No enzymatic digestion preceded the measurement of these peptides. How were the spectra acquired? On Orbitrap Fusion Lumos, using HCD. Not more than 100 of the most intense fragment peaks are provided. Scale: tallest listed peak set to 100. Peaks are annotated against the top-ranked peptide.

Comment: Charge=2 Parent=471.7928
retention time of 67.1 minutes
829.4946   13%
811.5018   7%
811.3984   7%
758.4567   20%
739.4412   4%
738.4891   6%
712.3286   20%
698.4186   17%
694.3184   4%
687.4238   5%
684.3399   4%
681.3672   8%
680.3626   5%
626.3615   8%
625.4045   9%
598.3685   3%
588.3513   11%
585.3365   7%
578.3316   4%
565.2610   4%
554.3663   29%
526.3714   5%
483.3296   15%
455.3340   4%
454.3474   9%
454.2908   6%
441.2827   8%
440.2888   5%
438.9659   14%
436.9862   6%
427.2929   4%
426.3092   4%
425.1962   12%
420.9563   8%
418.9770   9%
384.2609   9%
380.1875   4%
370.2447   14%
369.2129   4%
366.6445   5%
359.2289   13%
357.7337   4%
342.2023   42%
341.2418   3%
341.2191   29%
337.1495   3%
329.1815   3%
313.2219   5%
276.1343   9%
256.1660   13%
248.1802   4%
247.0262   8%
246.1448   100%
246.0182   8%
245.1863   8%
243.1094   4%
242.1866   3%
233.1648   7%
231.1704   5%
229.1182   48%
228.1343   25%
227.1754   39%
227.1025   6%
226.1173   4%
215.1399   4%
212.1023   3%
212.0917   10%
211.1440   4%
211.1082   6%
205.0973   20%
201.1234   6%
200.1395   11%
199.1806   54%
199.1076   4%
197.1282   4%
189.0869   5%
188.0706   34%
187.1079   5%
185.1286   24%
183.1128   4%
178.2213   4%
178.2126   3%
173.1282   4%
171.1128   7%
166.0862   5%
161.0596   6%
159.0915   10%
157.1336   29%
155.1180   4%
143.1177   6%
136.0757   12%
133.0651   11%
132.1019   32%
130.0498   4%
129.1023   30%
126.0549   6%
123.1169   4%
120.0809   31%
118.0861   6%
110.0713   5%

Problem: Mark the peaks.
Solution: y1+ +W (205.0973); y2+ +A (276.1343); y5+ +KAI (588.3513); y6+ +V (687.4238); y7+ +A (758.4567); y8+ +A (829.4946); b2+ +LA (185.1286); b3+ +A (256.1660); b5+ +VK (483.3296); b6+ +A (554.3663); b8+ +IA (738.4891); b5-H2O++ (233.1648); a2+ (157.1336); a5+ (455.3340); a6+ (526.3714); imm W (159.0915)

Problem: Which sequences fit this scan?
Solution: LAAVKAIAW
Est. probability: 99%
Not ruled out: none found

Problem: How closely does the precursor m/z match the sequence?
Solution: Expected m/z 471.7922; deviation +1.3 ppm.

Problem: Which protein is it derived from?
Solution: Fizzy-related protein homolog (FZR1, Q9UM11), residues 355 to 363.